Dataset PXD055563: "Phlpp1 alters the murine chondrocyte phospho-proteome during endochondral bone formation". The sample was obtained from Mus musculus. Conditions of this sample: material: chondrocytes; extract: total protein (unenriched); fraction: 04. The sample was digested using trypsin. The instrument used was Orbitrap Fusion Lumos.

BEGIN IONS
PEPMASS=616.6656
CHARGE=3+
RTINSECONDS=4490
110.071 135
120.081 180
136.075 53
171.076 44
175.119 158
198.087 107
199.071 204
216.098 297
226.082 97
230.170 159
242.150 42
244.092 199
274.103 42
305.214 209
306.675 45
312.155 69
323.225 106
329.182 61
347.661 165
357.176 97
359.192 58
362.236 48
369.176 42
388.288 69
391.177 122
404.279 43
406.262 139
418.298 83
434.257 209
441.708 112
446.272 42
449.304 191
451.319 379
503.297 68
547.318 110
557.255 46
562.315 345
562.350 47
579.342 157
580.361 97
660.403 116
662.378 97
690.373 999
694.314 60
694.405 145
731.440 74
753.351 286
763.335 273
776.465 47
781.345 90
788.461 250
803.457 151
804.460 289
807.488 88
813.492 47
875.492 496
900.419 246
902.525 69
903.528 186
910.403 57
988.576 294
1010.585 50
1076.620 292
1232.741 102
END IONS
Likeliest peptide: [TMTpro]-TC[Trioxidation]HSFIINEK[TMTpro], 90%
Modified residues: a TMTpro tag on the N-terminus, trioxidation on C2 and a TMTpro tag on K10
Chemical formula: C68[13C]14H132N16[15N]4O25S
Theoretical neutral mass: 1846.9744 Da
Intensity explained: 27%
Protein match: Eukaryotic translation initiation factor 3 subunit C (Eif3c, Q8R1B4)
Location: 749-758
Protein's organism: Mus musculus
Peak annotations: y1 (451.319) | y2 (580.361) | y3 (694.405) | y4 (807.488) | b1 (406.262) | b2 (557.255) | b3 (694.314) | b3++ (347.661) | b4 (781.345) | b4++ (391.177) | y2-H2O (562.350) | b4-H2O (763.335) | b5-H2O (910.403) | a4 (753.351) | int(INE) (357.176) | imm(H) (110.071) | imm(F) (120.081) | tag ion (305.214)